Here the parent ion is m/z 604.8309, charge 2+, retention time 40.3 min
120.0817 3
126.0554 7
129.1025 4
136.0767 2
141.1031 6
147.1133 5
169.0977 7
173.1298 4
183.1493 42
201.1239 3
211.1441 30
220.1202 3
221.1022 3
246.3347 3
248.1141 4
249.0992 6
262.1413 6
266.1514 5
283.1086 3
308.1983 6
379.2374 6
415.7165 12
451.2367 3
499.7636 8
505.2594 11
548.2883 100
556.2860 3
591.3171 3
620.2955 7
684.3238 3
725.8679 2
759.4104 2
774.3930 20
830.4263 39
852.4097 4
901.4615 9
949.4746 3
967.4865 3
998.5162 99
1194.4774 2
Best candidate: LPPAPIDGSVDK (very strong)
Calculated mass: 1207.6449 Da
Mass error: +2.0 ppm
Share of listed intensity explained: 83%
Cleavages seen: 8 of 11
Taxon: Aspergillus oryzae
Fragment annotation: 129.1025 is y1-H2O; 141.1031 is int. PA-CO; 147.1133 is y1; 169.0977 is int. PA; 183.1493 is a2; 211.1441 is b2; 262.1413 is y2; 266.1514 is int. PPA; 308.1983 is b3; 379.2374 is b4; 415.7165 is y8^2; 451.2367 is y9^2; 499.7636 is y10^2; 505.2594 is y5; 548.2883 is y11^2; 591.3171 is int. PPAPID; 620.2955 is y6; 830.4263 is y8; 901.4615 is y9; 998.5162 is y10

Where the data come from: The study's record names Lathyrus oleraceus and Aspergillus oryzae RIB40. Sample details: material: aqueous extract of colonized pea; time: 7 days; medium: whole yellow pea (solid-state fermentation). Digestion of the proteins employed trypsin. Note that the instrument was Orbitrap Exploris 480.